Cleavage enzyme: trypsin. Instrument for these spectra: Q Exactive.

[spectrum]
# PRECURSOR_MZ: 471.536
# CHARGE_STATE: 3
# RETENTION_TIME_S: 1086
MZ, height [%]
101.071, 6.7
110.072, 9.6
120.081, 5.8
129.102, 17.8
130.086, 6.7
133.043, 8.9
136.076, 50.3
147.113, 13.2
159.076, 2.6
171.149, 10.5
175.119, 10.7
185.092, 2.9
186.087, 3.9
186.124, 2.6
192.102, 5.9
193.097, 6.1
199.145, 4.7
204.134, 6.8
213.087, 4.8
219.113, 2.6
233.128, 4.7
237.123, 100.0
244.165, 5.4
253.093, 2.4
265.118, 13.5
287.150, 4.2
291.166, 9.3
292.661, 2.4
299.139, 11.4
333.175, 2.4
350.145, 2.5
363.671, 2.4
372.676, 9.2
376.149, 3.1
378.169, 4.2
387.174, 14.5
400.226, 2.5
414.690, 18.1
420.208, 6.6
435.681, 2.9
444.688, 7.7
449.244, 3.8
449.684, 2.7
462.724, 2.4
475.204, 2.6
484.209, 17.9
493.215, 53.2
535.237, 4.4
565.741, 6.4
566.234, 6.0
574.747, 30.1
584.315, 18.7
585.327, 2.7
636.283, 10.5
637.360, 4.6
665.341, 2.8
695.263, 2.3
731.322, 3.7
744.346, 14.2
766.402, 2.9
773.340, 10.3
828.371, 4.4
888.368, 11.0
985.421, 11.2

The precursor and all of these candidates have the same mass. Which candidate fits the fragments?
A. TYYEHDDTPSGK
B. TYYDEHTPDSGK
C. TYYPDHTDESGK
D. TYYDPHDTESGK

Candidate C.

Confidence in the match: 0.99
Fragment ions: y1 = 147.113 | y2 = 204.134 | y3 = 291.166 | y4 = 420.208 | y5 = 535.237 | y6 = 636.283 | y7 = 773.340 | y7^2+ = 387.174 | y8 = 888.368 | y8^2+ = 444.688 | y9 = 985.421 | y9^2+ = 493.215 | y10^2+ = 574.747 | b2 = 265.118 | y1-H2O = 129.102 | y1-NH3 = 130.086 | y2-H2O = 186.124 | y7-H2O^2+ = 378.169 | y8-H2O^2+ = 435.681 | y9-H2O^2+ = 484.209 | y10-H2O^2+ = 565.741 | y10-NH3^2+ = 566.234 | a2 = 237.123 | internal PD-CO = 185.092 | internal PD = 213.087 | internal DH = 253.093 | internal PDH = 350.145 | internal YPD = 376.149 | internal PDHTDE = 695.263 | imm(H) = 110.072 | imm(Y) = 136.076